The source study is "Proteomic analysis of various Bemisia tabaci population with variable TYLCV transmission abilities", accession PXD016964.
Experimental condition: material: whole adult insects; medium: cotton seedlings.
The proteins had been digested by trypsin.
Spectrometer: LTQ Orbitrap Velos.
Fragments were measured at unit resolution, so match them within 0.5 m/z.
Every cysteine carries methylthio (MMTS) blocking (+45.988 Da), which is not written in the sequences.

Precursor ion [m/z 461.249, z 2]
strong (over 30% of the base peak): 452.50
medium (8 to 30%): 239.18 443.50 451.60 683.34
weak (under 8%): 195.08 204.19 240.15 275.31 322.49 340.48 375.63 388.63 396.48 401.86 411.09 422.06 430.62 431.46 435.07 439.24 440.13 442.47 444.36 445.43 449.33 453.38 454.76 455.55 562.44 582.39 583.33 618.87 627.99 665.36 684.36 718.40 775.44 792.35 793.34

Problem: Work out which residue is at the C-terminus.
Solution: Lysine (K).

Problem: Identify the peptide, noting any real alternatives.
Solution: THTHQLGK (99%)

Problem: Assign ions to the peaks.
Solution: 204.19: y2; 239.18: b2; 445.43: y4; 452.50: precursor-18^2; 582.39: y5; 583.33: y5 isotope; 665.36: y6-18; 683.34: y6; 684.36: y6 isotope; 718.40: b6; 775.44: b7